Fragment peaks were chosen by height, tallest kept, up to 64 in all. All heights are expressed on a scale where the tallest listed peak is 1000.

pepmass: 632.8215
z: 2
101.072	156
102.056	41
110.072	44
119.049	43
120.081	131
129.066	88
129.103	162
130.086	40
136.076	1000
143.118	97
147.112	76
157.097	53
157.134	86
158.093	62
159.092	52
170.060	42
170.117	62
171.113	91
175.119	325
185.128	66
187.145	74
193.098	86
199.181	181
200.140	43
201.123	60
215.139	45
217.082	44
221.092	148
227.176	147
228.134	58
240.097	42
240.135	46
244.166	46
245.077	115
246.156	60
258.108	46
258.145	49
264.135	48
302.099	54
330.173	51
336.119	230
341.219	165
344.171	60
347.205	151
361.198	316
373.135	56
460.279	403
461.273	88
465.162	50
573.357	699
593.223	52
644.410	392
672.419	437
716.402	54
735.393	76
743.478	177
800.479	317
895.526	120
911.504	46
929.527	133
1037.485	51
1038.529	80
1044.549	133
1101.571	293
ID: YGDEQVLVWR - 99%
Molecular formula: C58H85N15O17 | Precursor error: +2.9 ppm | Intensity explained: 60% | Cleavages seen: 8 of 9 | Residues whose order the peaks leave open: L7-V8
Peak identities: 175.119 = y1, 361.198 = y2, 573.357 = y4, 672.419 = y5, 800.479 = y6, 929.527 = y7, 1044.549 = y8, 1101.571 = y9, 221.092 = b2, 336.119 = b3, 465.162 = b4, 593.223 = b5, 158.093 = y1-NH3, 344.171 = y2-NH3, 911.504 = y7-H2O, 193.098 = a2, 200.140 = QV-CO internal, 217.082 = DE-CO internal, 228.134 = QV internal, 240.097 = EQ-H2O internal, 245.077 = DE internal, 258.108 = EQ internal, 302.099 = GDE internal, 341.219 = QVL internal, 373.135 = DEQ internal, 101.072 = immonium Q, 102.056 = immonium E, 136.076 = immonium Y, 159.092 = immonium W

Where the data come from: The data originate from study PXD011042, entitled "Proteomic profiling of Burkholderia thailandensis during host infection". The study's record names Homo sapiens and Burkholderia thailandensis. The study applies BONCAT labelling (azidonorleucine incorporated through an engineered methionyl-tRNA synthetase, then biotin click chemistry and streptavidin enrichment) to Burkholderia thailandensis. It profiles the bacterial proteome during infection of A549 human lung epithelial cells and compares it with bacterial monoculture in LB. Input lysates and enriched eluates were analysed, with three biological replicates per condition for the quantitative comparison. Conditions of this sample: extract: total lysate (input); fraction: gel band 10. The digesting enzyme was trypsin. The mass spectrometer was Q Exactive.